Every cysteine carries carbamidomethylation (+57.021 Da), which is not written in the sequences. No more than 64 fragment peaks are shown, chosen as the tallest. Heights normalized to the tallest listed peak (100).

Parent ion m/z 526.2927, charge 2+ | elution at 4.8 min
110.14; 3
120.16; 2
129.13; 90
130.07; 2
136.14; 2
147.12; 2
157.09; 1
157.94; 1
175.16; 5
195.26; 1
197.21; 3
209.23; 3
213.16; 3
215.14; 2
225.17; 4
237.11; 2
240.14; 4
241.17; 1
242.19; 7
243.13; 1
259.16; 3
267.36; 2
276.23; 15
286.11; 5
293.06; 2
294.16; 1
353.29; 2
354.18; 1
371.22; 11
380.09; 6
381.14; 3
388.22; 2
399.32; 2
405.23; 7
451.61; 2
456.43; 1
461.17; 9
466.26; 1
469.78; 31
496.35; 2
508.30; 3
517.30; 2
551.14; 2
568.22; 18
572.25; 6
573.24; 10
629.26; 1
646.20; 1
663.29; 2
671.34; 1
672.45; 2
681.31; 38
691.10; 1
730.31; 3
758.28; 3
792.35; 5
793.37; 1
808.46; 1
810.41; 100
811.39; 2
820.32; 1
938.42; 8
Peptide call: IKELYETR
Posterior probability: 99%
Share of listed intensity explained: 58%
Bond coverage: 7 of 7
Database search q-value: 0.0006
Observed mass: 1050.571 Da
Order taken from the database: none
Annotated peaks: y1 175.16; b2-NH3 225.17; b2 242.19; y2-NH3 259.16; y2 276.23; b3-H2O 353.29; b3 371.22; y3 405.23; y7-H2O 2+ or y7-NH3 2+ 461.17; y7 2+ 469.78; p-H2O 2+ 517.30; y4 568.22; y5 681.31; y6-H2O 792.35; y6 810.41; y6 iso1 811.39; y7 938.42

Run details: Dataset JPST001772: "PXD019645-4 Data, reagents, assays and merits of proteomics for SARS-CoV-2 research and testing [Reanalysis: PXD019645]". Cell lysates digested, fractionated, analysed by LC-MS/MS on an Orbitrap Fusion Lumos. Proteins were proteolysed with trypsin. MS instrument: Orbitrap Fusion Lumos. Fragment tolerance: 0.5 m/z.